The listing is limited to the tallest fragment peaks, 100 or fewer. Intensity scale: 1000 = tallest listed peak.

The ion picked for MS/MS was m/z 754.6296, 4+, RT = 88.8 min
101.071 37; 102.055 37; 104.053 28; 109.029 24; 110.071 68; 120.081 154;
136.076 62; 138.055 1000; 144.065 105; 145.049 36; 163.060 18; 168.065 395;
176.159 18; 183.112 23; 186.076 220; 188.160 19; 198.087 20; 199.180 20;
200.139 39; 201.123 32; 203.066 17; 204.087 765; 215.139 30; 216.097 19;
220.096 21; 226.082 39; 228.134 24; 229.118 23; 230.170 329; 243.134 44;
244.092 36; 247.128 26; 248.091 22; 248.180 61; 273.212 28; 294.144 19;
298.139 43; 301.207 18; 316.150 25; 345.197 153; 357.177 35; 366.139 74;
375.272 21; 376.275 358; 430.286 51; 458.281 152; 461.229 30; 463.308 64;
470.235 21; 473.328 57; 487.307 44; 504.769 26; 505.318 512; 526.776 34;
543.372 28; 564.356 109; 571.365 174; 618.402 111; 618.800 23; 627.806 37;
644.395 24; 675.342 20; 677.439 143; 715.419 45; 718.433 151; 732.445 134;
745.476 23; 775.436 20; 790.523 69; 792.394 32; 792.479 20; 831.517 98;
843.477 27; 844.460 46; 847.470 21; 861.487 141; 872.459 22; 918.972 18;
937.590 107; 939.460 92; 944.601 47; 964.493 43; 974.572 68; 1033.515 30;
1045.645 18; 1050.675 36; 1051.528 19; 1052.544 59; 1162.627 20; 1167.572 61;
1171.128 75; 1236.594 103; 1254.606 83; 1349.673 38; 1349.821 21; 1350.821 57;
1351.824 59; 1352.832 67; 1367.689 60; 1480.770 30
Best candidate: not identified

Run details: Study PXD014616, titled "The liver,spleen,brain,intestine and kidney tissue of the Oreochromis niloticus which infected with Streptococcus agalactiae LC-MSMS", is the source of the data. Material from Oreochromis niloticus niloticus was analysed. Experimental condition: fraction: 10. The enzyme used for digestion was trypsin. Fragmentation was carried out by HCD, with Q Exactive as the instrument.